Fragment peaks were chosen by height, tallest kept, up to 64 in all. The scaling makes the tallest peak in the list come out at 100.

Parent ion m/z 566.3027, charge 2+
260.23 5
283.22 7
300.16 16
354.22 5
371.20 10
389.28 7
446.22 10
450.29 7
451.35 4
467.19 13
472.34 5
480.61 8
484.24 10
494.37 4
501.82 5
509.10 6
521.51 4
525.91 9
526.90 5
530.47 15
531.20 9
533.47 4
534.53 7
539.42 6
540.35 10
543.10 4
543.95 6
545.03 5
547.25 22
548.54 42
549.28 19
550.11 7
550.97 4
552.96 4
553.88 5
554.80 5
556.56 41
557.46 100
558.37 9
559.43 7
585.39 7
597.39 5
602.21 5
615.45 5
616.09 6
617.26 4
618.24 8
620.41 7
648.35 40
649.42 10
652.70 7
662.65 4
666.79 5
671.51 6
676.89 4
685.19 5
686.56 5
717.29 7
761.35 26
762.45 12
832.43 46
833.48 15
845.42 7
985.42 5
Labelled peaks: 260.23 y(2) +IK | 389.28 y(3) +E | 446.22 y(4) +G | 547.25 y(5) +T | 648.35 y(6) +T | 761.35 y(7) +L | 832.43 y(8) +A | 300.16 b(3) +NGQ | 484.24 b(5) +AL | 585.39 b(6) +T | 985.42 b(10) | 283.22 b(3)-NH3 | 354.22 b(4)-NH3 | 467.19 b(5)-NH3 | 371.20 b(4) or y(3)-H2O | 557.46 parent-H2O++ | 649.42 y(6) M+1 | 762.45 y(7) M+1 | 833.48 y(8) M+1
Best match: NGQALTTGEIK
Confidence in the match: 0.99
Runners-up: none found
Calculated monoisotopic mass: 1130.5932 Da
Explained intensity: 51%
Bond coverage: 8 of 10
Protein match: Thymidine phosphorylase (A0A8W8J1Q4)
Neutral mass: 1130.591 Da
Residues whose order the peaks leave open: N1-Q3

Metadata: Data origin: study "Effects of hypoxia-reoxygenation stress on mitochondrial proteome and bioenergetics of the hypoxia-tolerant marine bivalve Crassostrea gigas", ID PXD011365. The origin of the sample is Magallana gigas. Sample conditions: material: gill mitochondria; extract: phosphoprotein-enriched mitochondrial proteins. Proteins were proteolysed with trypsin. Low-resolution MS/MS; allow 0.5 m/z on fragment masses.